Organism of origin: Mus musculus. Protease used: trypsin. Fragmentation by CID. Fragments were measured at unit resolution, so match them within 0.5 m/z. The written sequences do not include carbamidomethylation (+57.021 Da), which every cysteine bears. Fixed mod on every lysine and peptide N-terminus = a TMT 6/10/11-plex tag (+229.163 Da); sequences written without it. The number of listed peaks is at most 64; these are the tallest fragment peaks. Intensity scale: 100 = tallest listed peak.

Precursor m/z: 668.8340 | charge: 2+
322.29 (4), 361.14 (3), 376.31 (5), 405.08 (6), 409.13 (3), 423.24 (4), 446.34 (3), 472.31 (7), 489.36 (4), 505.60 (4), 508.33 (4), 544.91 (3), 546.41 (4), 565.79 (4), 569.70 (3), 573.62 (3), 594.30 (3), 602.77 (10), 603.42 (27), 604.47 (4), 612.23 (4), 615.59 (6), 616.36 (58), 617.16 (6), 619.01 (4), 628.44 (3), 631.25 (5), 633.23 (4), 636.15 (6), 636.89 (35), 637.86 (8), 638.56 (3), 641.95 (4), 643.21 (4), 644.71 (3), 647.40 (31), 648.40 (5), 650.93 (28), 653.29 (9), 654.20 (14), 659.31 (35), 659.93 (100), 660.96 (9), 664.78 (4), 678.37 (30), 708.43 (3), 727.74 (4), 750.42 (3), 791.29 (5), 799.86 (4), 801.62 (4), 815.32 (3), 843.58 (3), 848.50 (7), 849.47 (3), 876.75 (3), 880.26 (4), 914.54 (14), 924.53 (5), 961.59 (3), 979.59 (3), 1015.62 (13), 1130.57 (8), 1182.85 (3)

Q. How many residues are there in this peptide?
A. The peptide has 11 residues.

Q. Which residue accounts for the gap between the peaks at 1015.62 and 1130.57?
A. That is a gap of 114.95, so it matches aspartate (D) (residue mass 115.03).

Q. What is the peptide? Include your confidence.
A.
1. CVGLPSATDTS | high

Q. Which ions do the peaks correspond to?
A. 322.29 -> y3+, 423.24 -> y4+, 489.36 -> b2+, 546.41 -> b3+, 659.93 -> precursor-H2O++, 678.37 -> y7+, 843.58 -> b6+, 848.50 -> y9+, 849.47 -> y9+ iso1, 914.54 -> b7+, 1015.62 -> b8+, 1130.57 -> b9+

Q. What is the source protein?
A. Thioredoxin-related transmembrane protein 1 (Tmx1, Q8VBT0), residues 268 to 278.

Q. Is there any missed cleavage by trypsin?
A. Count: 0.

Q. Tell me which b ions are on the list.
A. b2, b3, b6, b7, b8 and b9.